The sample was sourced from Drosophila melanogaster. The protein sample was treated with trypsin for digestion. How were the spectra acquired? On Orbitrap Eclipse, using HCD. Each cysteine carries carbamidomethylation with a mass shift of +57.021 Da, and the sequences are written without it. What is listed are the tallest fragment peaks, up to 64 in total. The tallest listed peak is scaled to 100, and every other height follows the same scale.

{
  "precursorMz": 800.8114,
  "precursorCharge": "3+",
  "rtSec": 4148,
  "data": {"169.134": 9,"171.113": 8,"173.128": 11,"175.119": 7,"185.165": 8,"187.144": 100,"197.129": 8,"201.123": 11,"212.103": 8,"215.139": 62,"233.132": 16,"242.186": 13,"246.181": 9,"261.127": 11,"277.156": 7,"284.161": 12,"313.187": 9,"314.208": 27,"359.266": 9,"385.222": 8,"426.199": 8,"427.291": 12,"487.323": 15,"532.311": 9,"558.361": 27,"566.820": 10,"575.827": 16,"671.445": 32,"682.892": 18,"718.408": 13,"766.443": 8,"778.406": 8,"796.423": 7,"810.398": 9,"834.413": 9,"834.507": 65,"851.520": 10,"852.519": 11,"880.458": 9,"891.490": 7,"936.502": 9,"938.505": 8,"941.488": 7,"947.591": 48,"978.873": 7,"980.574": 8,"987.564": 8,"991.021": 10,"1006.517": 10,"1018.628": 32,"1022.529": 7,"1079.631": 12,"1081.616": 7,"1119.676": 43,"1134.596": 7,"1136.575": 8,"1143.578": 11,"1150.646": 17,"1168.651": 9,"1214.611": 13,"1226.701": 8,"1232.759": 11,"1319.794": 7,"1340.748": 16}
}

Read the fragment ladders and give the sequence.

Precursor (3+) at m/z 800.8114: neutral mass 2399.412 Da.

y ions read from the C-terminal end; the starting point is water plus a proton (19.018):
y2 246.181: +227.163 = a gap consistent with K + V
y3 359.266: +113.085 = L/I
y4 487.323: +128.057 = Q
y5 558.361: +71.038 = A
y6 671.445: +113.084 = L/I
y7 834.507: +163.062 = Y
y8 947.591: +113.084 = L/I
y9 1018.628: +71.037 = A
y10 1119.676: +101.048 = T
y11 1232.759: +113.083 = L/I
y12 1319.794: +87.035 = S
Step from the final y ion to the whole peptide (MH+): 1080.63 = residues left unassigned

The b-ion series, read from the N-terminus, with a start of 1.007 (one proton):
b2 215.139: +214.132 = a gap consistent with L/I + T
b3 314.208: +99.069 = V
b4 427.291: +113.083 = L/I
b(n) 852.519: +425.228 = residues left unassigned
b(n) 980.574: +128.055 = Q
b(n) 1081.616: +101.042 = T
b(n) 1168.651: +87.035 = S

These steps get as far as (214.132 Da)VL(425.228 Da)QTSLTALYLAQL(227.163 Da), leaving the gaps open. L is written for L/I.

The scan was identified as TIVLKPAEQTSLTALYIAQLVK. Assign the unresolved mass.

TI weighs 214.132, for the gap of 214.132.
KPAE weighs 425.227, for the gap of 425.228.
VK weighs 227.163, for the gap of 227.163.
Total: 2399.404 Da calculated, 2399.412 Da from the precursor.

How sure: 99%
What each peak is: 173.128 is int. SL-CO | 187.144 is a2+ | 197.129 is b2-H2O+ | 201.123 is int. SL | 215.139 is b2+ | 242.186 is int. LK | 246.181 is y2+ | 277.156 is int. LY | 313.187 is int. IAQ | 314.208 is b3+ | 359.266 is y3+ | 426.199 is int. PAEQ | 427.291 is b4+ | 487.323 is y4+ | 532.311 is b10-H2O++ | 558.361 is y5+ | 575.827 is b11-H2O++ | 671.445 is y6+ | 682.892 is b13-H2O++ | 718.408 is b14-H2O++ | 766.443 is y14-NH3++ | 834.507 is y7+ | 852.519 is b8+ | 947.591 is y8+ | 980.574 is b9+ | 987.564 is y18++ | 1018.628 is y9+ | 1081.616 is b10+ | 1119.676 is y10+ | 1150.646 is b11-H2O+ | 1168.651 is b11+ | 1232.759 is y11+ | 1319.794 is y12+